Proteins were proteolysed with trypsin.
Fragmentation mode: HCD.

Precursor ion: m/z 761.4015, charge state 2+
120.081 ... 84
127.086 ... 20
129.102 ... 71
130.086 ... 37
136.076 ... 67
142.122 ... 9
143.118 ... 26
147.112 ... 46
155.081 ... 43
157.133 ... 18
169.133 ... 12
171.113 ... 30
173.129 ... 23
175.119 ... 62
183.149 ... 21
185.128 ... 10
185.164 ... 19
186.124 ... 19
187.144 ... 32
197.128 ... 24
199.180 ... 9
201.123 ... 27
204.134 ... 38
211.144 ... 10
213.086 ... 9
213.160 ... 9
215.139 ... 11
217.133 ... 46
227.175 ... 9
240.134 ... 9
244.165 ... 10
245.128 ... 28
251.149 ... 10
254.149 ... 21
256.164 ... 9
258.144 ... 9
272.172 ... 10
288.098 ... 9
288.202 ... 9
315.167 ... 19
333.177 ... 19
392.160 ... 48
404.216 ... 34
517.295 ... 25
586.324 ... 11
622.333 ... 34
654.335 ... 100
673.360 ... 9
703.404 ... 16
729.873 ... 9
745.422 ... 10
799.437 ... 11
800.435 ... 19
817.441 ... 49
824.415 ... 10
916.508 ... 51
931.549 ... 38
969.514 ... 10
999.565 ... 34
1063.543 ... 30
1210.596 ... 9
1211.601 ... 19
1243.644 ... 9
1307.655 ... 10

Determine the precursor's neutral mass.
Using (m/z − 1.00728) × 2, the mass is 1520.788 Da.

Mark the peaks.
  147.11 y1+
  204.13 y2+
  333.18 y3+
  404.22 y4+
  517.30 y5+
  703.40 y7+
  817.44 y8+
  916.51 y9+
  1063.54 y10+
  1210.60 y11+
  1307.66 y12+
  654.34 y12++
  215.14 b2+
  129.10 y1-H2O+
  130.09 y1-NH3+
  186.12 y2-H2O+
  315.17 y3-H2O+
  799.44 y8-H2O+
  622.33 y12-CH4SO++
  197.13 b2-H2O+
  187.14 a2+
  157.13 int(LA-CO)
  185.13 int(LA)
  185.16 int(VL-CO)
  213.16 int(VL)
  217.13 int(PF-CO)
  245.13 int(PF)
  392.16 int(PFM[Oxidation])
  120.08 immonium F

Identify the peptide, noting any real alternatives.
LTPFM[Oxidation]VNSVLAEGK, 99%

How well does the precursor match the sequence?
Compared with the calculated m/z (761.4027), the error amounts to -1.6 ppm.

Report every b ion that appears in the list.
b2.

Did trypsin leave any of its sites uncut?
No missed cleavages.

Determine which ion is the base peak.
That peak, m/z 654.335, is y12++: the last 12 residues (PFMVNSVLAEGK), charge 2+.